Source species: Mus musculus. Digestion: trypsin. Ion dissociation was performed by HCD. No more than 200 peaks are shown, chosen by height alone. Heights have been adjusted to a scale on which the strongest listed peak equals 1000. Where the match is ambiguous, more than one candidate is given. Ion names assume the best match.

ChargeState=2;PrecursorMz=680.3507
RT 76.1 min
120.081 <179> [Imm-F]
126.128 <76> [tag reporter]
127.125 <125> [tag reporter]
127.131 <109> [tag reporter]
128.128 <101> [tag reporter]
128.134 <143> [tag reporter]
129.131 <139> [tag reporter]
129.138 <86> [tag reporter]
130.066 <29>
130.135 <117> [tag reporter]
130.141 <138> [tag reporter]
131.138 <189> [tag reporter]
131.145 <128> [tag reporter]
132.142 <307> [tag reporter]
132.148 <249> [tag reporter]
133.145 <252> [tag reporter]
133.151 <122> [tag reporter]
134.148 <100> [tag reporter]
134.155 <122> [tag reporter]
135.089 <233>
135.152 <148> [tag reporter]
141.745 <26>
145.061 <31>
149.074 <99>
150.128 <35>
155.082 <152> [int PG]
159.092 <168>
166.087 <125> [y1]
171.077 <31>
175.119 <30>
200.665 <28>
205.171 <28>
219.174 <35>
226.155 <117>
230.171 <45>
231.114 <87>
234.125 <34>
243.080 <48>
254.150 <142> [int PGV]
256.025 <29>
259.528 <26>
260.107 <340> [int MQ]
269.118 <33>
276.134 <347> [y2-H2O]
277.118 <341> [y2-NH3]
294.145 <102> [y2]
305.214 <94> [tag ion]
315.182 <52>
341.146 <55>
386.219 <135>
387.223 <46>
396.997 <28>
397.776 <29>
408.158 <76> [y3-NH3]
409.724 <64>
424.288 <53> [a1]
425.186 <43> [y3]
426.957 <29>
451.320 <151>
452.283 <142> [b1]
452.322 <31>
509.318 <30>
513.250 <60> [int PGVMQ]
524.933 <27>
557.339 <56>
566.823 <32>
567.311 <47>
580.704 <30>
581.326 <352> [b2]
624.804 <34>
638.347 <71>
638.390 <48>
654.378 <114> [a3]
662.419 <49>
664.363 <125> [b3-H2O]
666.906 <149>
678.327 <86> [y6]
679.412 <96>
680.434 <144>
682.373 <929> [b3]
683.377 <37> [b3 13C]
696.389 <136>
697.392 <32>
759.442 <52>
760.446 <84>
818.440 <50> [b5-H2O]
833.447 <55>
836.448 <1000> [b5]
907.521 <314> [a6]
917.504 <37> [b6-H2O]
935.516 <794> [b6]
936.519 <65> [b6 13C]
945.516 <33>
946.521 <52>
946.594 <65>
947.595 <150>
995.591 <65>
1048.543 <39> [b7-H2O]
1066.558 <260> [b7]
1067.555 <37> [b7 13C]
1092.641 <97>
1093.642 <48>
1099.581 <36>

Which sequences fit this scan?
- [TMTpro]-FETPGVMQF: high

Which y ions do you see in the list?
y1, y2, y3 and y6.

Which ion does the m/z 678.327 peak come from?
The identity of the m/z 678.327 peak is y6: the last 6 residues (PGVMQF), charge 1+.

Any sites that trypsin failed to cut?
No site was missed.